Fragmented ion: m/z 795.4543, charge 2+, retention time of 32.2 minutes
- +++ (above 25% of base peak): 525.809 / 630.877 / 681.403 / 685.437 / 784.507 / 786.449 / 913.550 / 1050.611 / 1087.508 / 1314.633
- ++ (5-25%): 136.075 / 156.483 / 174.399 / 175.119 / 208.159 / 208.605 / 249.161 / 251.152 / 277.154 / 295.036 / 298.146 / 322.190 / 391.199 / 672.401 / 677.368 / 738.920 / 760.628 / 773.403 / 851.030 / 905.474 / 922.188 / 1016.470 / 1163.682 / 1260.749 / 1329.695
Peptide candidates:
1. IDTPIHEVGGIAVLR | 0.99
Mods: none; Matched intensity: 68%; Bond coverage: 9 of 14; Protein: Dihydroxy-acid dehydratase (ilvD, A0A0D8FWM1); Residues: 373-387; Protein's organism: Ferrimicrobium acidiphilum; Measured neutral mass: 1588.894 Da
Annotation:
175.119 y1
685.437 y7
784.507 y8
913.550 y9
1050.611 y10
525.809 y10(2+)
1163.682 y11
1260.749 y12
630.877 y12(2+)
681.403 y13(2+)
738.920 y14(2+)
677.368 b6
905.474 b8
672.401 y13-H2O(2+)
786.449 precursor-H2O(2+)
251.152 internal IH

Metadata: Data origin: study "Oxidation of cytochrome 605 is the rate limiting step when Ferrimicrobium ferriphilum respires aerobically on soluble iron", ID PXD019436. Sample species: Ferrimicrobium acidiphilum DSM 19497. Sample conditions: strain: DSM 19497; material: cells. For digestion, trypsin was used. Recorded with HCD fragmentation (instrument: Orbitrap Fusion).